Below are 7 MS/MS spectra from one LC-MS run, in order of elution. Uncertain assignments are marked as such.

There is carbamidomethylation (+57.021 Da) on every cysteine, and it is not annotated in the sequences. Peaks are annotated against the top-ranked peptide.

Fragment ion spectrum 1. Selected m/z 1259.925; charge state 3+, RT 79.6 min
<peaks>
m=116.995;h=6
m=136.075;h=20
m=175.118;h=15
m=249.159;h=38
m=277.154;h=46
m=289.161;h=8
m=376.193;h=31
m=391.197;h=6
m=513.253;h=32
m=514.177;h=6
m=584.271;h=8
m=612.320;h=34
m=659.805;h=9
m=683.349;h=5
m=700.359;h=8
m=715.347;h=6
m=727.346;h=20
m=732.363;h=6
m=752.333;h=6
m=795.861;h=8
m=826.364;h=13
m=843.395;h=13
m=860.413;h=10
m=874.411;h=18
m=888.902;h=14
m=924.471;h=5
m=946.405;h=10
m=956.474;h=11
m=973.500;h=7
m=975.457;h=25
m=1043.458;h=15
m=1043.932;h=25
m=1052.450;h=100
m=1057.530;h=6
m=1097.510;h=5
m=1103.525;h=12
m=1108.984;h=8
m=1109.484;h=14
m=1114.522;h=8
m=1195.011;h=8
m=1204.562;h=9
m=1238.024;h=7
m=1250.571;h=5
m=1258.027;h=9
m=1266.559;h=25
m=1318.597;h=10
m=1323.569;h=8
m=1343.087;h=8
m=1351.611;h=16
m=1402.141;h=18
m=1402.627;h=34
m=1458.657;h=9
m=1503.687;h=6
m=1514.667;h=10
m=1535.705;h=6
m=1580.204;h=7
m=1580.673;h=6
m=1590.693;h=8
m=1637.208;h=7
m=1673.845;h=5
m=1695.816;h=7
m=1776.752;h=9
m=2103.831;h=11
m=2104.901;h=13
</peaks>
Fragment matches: 175.12: y1 | 289.16: y2 | 376.19: y3 | 513.25: y4 | 612.32: y5 | 727.35: y6 | 874.41: y7 | 975.46: y8 | 1103.53: y9 | 1204.56: y10 | 1318.60: y11 | 659.81: y11²⁺ | 1503.69: y13 | 795.86: y14²⁺ | 888.90: y16²⁺ | 946.41: y17²⁺ | 1052.45: y19²⁺ | 1108.98: y20²⁺ | 1238.02: y23²⁺ | 1266.56: y24²⁺ | 1351.61: y26²⁺ | 1402.14: y27²⁺ | 1458.66: y28²⁺ | 277.15: b2 | 732.36: b6 | 860.41: b7 | 973.50: b8 | 1043.46: y19-H2O²⁺ | 1043.93: y19-NH3²⁺ | 1258.03: y24-NH3²⁺ | 1343.09: y26-NH3²⁺ | 715.35: b6-NH3 | 843.40: b7-NH3 | 956.47: b8-NH3 | 1057.53: b9-NH3 | 249.16: a2 | 391.20: YLN internal | 514.18: PDDGE internal | 136.08: imm(Y) | 1109.48: y20²⁺+i
Rank 1: IYLNNNQLTGLGSGNIPDDGESGQNTQTFDVHSNR via the M+2 peak
Posterior probability: 95%
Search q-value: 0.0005; Protein match: Leucine-rich repeat-containing N-terminal plant-type domain-containing protein (AXG93_3235s1060, A0A176WNX8); Organism: Marchantia polymorpha; Order taken from the database: I1-Y2, L3-N6, G10-L11, S13-N15, P17-D18, G20-E21, G23-Q24

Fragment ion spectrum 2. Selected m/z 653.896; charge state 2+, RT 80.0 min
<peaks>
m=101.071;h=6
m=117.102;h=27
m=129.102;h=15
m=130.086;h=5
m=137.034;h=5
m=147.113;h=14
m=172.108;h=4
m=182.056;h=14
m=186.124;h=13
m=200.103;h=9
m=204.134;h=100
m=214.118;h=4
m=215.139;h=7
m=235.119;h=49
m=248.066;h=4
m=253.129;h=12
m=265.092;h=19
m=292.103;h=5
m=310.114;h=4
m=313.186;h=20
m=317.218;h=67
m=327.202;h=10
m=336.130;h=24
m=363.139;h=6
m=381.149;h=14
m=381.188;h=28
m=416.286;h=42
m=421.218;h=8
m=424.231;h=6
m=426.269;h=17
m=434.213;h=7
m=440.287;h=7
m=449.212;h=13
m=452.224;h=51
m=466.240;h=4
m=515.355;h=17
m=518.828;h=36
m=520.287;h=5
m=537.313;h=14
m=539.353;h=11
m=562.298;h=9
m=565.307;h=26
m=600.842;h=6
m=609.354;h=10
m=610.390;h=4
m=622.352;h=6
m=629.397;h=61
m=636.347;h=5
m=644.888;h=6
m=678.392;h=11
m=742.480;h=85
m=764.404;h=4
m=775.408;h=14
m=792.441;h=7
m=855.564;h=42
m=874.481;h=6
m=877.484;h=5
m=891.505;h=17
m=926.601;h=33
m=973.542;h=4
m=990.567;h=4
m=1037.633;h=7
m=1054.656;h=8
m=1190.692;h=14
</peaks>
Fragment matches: 147.11: y1 | 204.13: y2 | 317.22: y3 | 416.29: y4 | 515.36: y5 | 629.40: y6 | 742.48: y7 | 855.56: y8 | 926.60: y9 | 1054.66: y10 | 253.13: b2 | 381.19: b3 | 452.22: b4 | 565.31: b5 | 678.39: b6 | 792.44: b7 | 891.51: b8 | 990.57: b9 | 129.10: y1-H2O | 130.09: y1-NH3 | 186.12: y2-H2O | 1037.63: y10-NH3 | 1190.69: y11-NH3 | 235.12: b2-H2O | 434.21: b4-H2O | 775.41: b7-NH3 | 874.48: b8-NH3 | 973.54: b9-NH3 | 424.23: a4 | 537.31: a5 | 644.89: precursor-H2O²⁺ | 172.11: QA-CO internal | 200.10: QA internal | 214.12: NV internal | 313.19: QAL internal | 327.20: LNV internal | 426.27: QALL internal | 440.29: LLNV internal | 466.24: H[+15.9949]QAL internal | 101.07: imm(Q)
Rank 1: VH[+15.9949]QALLNVVIGK
Posterior probability: 75%
Close rivals: something else (prob. 25%)

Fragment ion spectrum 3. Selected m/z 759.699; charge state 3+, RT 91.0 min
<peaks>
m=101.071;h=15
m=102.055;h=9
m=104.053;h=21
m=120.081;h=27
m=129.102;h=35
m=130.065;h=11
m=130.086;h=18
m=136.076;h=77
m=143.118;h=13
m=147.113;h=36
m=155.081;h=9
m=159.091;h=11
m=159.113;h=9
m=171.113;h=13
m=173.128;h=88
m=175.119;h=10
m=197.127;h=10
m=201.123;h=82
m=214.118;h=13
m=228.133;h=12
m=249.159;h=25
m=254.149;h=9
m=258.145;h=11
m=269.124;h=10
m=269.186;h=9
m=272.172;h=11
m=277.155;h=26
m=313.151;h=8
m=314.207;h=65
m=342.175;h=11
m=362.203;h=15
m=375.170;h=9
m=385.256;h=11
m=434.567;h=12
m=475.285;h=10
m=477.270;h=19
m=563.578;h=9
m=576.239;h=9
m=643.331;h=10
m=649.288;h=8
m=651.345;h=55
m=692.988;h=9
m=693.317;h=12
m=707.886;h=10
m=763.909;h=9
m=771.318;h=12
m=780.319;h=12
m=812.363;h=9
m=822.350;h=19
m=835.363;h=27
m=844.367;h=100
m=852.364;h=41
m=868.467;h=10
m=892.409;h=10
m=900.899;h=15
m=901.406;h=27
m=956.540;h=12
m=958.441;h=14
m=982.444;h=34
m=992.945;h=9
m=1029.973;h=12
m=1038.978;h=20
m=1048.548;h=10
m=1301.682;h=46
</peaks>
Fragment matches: 147.11: y1 | 362.20: y3 | 475.29: y4 | 844.37: y15²⁺ | 982.44: y17²⁺ | 1038.98: y18²⁺ | 692.99: y18³⁺ | 201.12: b2 | 314.21: b3 | 477.27: b4 | 129.10: y1-H2O | 130.09: y1-NH3 | 258.15: y2-NH3 | 835.36: y15-H2O²⁺ | 1029.97: y18-H2O²⁺ | 173.13: a2 | 155.08: PG internal | 249.16: LY-CO internal | 277.16: LY internal | 101.07: imm(Q) | 104.05: imm(M) | 136.08: imm(Y) | 693.32: y18³⁺+i
Rank 1: SLLYIPGMAPYNTEDVLSQK and a calcium ion in place of two protons (+37.947 Da), position not fixed by the fragments
Posterior probability: 40%
Close rivals: something else (prob. 60%)

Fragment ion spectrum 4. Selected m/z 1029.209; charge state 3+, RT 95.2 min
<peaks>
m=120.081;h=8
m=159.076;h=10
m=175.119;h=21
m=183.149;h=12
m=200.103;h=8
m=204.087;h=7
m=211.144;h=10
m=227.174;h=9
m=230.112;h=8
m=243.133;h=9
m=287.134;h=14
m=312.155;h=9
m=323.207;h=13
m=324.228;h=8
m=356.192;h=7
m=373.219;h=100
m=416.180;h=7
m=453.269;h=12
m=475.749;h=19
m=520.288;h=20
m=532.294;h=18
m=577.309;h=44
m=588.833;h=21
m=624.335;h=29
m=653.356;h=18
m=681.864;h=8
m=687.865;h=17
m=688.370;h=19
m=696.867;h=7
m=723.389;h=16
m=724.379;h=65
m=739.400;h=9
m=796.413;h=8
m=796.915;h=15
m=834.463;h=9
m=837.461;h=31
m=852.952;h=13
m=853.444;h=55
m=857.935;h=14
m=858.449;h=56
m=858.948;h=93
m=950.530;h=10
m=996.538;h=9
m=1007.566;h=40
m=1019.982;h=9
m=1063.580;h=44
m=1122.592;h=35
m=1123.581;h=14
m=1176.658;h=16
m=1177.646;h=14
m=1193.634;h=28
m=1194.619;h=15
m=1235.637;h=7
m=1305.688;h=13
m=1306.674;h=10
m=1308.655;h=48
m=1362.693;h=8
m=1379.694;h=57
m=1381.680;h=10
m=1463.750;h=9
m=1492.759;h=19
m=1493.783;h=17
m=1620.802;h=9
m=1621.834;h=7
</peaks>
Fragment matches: 175.12: y1 | 373.22: y3 | 520.29: y4 | 577.31: y5 | 724.38: y6 | 837.46: y7 | 950.53: y8 | 1007.57: y9 | 1122.59: y10 | 1193.63: y11 | 1308.66: y12 | 1379.69: y13 | 1492.76: y14 | 159.08: b2 | 230.11: b3 | 853.44: b9 | 475.75: b10²⁺ | 1063.58: b11 | 532.29: b11²⁺ | 1176.66: b12 | 588.83: b12²⁺ | 1305.69: b13 | 653.36: b13²⁺ | 696.87: b14²⁺ | 1463.75: b15 | 796.41: b16²⁺ | 852.95: b17²⁺ | 356.19: y3-NH3 | 687.87: b14-H2O²⁺ | 723.39: b15-H2O²⁺ | 183.15: PI-CO internal | 200.10: AQ internal | 211.14: PI internal | 227.17: II internal | 243.13: IE internal | 287.13: SAQ internal | 312.16: DVP internal | 323.21: PPK internal | 324.23: PII internal | 416.18: ESAQ internal | 453.27: PIIE internal | 624.34: PPKSDV internal | 120.08: imm(F) | 688.37: b14-H2O²⁺+i | 796.92: b16²⁺+i
Rank 1: TGAPPKSDVPIIESAQLADADGLIFGFPTR via the M+2 peak
Posterior probability: 99%
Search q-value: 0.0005; Protein match: NAD(P)H dehydrogenase (quinone) (AXG93_4085s1300, A0A176WHV2); Organism: Marchantia polymorpha; Order taken from the database: T1-G2, P4-V9, P28-T29

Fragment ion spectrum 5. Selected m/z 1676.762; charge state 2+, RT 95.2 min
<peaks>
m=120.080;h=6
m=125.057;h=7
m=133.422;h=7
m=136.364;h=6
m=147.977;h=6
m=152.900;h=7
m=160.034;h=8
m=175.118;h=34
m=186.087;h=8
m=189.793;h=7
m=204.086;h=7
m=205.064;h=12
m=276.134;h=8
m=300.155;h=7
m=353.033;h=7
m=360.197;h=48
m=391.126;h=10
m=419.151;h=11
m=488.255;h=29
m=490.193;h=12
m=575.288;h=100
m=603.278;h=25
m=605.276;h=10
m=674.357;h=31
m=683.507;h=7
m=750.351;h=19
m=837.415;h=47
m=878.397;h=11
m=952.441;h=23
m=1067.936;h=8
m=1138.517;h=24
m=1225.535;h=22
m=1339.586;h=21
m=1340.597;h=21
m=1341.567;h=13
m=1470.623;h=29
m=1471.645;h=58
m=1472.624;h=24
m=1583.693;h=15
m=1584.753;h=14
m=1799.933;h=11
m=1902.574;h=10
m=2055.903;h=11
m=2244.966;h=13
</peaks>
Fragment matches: 175.12: y1 | 360.20: y3 | 488.26: y4 | 575.29: y5 | 674.36: y6 | 837.42: y7 | 952.44: y8 | 1138.52: y9 | 1225.54: y10 | 1339.59: y11 | 1470.62: y12 | 1583.69: y13 | 205.06: b2 | 419.15: b4 | 490.19: b5 | 603.28: b6 | 750.35: b7 | 878.40: b8 | 276.13: a3 | 186.09: QG internal | 300.16: DAL internal | 120.08: imm(F) | 1340.60: y11+i
Rank 1: GM[+15.9949]VDALFQGATGMGTQNAIMNSWDYVSQGQR via the M+3 peak
Posterior probability: 90%
Close rivals: GM[+15.9949]VDALFQGATGMGTQN[+0.9840]AIMNSWDYVSQGQR via the M+2 peak (prob. 5%)
The 1 Da shift has two readings: isotope or deamidation.
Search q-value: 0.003; Order taken from the database: G1-M2, V3-D4, G9-A18, G29-Q30

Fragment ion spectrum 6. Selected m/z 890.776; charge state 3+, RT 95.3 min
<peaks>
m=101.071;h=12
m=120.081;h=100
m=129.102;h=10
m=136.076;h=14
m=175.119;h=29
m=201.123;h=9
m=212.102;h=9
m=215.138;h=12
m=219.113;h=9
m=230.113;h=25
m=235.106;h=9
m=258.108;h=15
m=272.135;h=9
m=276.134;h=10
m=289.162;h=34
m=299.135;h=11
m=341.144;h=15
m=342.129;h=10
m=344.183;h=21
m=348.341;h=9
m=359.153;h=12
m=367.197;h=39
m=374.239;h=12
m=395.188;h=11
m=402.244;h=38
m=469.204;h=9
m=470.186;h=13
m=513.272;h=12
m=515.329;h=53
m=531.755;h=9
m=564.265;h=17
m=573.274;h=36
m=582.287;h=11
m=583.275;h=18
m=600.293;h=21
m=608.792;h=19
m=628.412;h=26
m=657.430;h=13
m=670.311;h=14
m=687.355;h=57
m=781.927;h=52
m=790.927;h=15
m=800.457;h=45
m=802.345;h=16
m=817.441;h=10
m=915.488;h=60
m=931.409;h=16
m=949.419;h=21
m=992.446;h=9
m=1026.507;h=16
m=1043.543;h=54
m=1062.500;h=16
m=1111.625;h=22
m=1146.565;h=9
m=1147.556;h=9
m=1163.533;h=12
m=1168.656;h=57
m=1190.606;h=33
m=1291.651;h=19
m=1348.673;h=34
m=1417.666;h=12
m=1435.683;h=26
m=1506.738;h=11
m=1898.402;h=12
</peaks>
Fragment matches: 175.12: y1 | 289.16: y2 | 402.24: y3 | 515.33: y4 | 628.41: y5 | 800.46: y7 | 915.49: y8 | 1043.54: y9 | 1190.61: y10 | 1291.65: y11 | 1348.67: y12 | 1435.68: y13 | 1506.74: y14 | 258.11: b2 | 359.15: b3 | 600.29: b5 | 802.35: b7 | 949.42: b8 | 1062.50: b9 | 1163.53: b10 | 272.14: y2-NH3 | 1026.51: y9-NH3 | 513.27: y9-H2O²⁺ | 1147.56: y21-NH3²⁺ | 341.14: b3-H2O | 342.13: b3-NH3 | 469.20: b4-H2O | 470.19: b4-NH3 | 582.29: b5-H2O | 583.28: b5-NH3 | 670.31: b6-NH3 | 931.41: b8-H2O | 101.07: a1 | 230.11: a2 | 201.12: IS internal | 215.14: LT internal | 276.13: FQ internal | 120.08: imm(F)
Rank 1: QETQISDFLTASGTFQDGDILLNR via the M+1 peak
Posterior probability: 99%
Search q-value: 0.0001; Protein match: mitogen-activated protein kinase kinase (AXG93_3384s1920, A0A176WF22); Organism: Marchantia polymorpha; Order taken from the database: Q1-E2, Q4-I5, S6-D7, G18-D19

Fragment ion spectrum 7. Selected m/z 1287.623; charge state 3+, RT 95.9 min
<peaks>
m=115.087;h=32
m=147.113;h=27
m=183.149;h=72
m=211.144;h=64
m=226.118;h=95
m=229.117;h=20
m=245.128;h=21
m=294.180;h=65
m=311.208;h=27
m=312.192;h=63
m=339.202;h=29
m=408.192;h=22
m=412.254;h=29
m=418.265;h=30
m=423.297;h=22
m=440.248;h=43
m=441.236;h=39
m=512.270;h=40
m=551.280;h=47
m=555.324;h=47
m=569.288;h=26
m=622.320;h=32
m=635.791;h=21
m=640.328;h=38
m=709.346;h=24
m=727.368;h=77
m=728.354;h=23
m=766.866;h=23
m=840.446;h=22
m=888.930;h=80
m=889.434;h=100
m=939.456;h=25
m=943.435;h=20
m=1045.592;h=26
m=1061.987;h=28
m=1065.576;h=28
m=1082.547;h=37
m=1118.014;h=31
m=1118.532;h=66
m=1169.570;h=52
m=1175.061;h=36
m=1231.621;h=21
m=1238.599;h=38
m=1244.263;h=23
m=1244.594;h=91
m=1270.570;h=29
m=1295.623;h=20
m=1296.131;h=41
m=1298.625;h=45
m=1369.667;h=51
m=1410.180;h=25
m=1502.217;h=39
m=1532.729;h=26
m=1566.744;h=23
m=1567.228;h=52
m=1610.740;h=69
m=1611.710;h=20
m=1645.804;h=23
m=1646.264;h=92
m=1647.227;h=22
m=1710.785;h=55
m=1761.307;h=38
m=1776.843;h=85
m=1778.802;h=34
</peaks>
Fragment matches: 147.11: y1 | 418.27: y4 | 555.32: y5 | 840.45: y8 | 1082.55: y11 | 1169.57: y12 | 1298.63: y13 | 1369.67: y14 | 1532.73: y15 | 766.87: y15²⁺ | 1776.84: y17 | 888.93: y17²⁺ | 939.46: y18²⁺ | 1118.01: y21²⁺ | 1295.62: y24²⁺ | 1567.23: y29²⁺ | 1610.74: y30²⁺ | 1646.26: y31²⁺ | 1710.79: y32²⁺ | 1761.31: y33²⁺ | 1244.59: y35³⁺ | 226.12: b3 | 339.20: b4 | 440.25: b5 | 569.29: b6 | 640.33: b7 | 727.37: b8 | 1270.57: b13 | 551.28: b6-H2O | 622.32: b7-H2O | 709.35: b8-H2O | 311.21: a4 | 412.25: a5 | 183.15: PL-CO internal | 211.14: PL internal | 229.12: EV internal | 245.13: PF internal | 294.18: PLT-H2O internal | 312.19: PLT internal | 408.19: PFY internal | 512.27: PLTEA internal | 889.43: y17²⁺+i | 1296.13: y24²⁺+i
Rank 1: GAPLTEASEGQ[+0.9840]EVELILDETPFYAESGGQIGDHGTIK via the M+1 peak
Posterior probability: 80%
Close rivals: GAPLTEASEGQEVELILDETPFYAESGGQIGDHGTIK via the M+2 peak (prob. 5%)
The 1 Da shift has two readings: isotope or deamidation.

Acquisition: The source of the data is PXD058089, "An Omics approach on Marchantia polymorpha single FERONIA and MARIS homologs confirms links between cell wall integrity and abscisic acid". Organism(s): Marchantia polymorpha. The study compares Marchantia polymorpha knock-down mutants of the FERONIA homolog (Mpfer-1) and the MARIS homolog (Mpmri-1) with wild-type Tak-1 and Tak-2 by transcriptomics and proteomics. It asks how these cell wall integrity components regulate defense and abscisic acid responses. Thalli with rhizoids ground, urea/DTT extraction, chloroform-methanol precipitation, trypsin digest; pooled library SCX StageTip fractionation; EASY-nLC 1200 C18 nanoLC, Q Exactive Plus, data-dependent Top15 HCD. Sample conditions: run type: fraction series; material: thallus with rhizoids; pooled conditions: Tak-1, Tak-2, Mpfer-1, Mpmri-1; extract: strong cation exchange fractionation; fraction: SCX fraction 7. Cleaved with trypsin. Spectra were acquired by HCD fragmentation; the instrument was Q Exactive Plus.